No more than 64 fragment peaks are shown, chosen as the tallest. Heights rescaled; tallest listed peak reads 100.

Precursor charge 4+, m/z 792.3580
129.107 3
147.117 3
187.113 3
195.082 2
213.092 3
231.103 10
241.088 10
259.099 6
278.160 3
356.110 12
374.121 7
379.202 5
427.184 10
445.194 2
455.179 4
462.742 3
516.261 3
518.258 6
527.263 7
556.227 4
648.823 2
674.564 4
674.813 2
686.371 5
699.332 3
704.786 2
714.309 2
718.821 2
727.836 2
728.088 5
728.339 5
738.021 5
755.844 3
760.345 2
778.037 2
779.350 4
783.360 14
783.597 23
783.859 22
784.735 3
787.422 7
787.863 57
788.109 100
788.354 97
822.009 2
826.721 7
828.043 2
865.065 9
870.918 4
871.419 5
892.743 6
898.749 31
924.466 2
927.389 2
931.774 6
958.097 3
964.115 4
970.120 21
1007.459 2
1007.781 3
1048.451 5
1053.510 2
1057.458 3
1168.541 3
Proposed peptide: EEDVTDEHGEREPFAEKDEHTGIHTMK, probability 0.99
Mods: none | Chemical formula: C132H200N38O51S | Monoisotopic mass: 3165.3945 Da | Mass error: +2.6 ppm | Matched intensity: 73% | Backbone bonds with an ion: 15 of 26 | Protein: Protein FAM9A (FAM9A, Q8IZU1) | Position in protein: 93-119 | Protein's organism: Homo sapiens | Measured neutral mass: 3165.403 Da
Interpreted peaks: 788.109 = parent-17^4 | 788.354 = parent-17^4 iso1 | 787.863 = parent-18^4 | 898.749 = y23^3 | 970.120 = y25^3 | 356.110 = b3-18 | 865.065 = y22^3 | 527.263 = y9^2 | 374.121 = b3 | 787.422 = y7 | 826.721 = y21^3 | 931.774 = y24^3 | 518.258 = y9-18^2 | 1048.451 = b18-18^2 | 686.371 = y6 | 728.339 = y25^4 iso2 | 728.088 = y25^4 iso1 | 738.021 = y19^3 | 871.419 = y15^2 iso1 | 379.202 = y3 | 455.179 = b4-18 | 556.227 = b5-18 | 870.918 = y15^2 | 462.742 = y8^2 | 516.261 = y4 | 1057.458 = b18^2 | 1168.541 = y10 | 648.823 = y11^2 | 924.466 = y8 | 927.389 = b16-17^2 | 704.786 = b12-18^2 | 445.194 = internal-EDVT | 727.836 = y25^4 | 1053.510 = y9

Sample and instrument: The sample is from Homo sapiens. Digest: trypsin. Precursor fragmentation: HCD.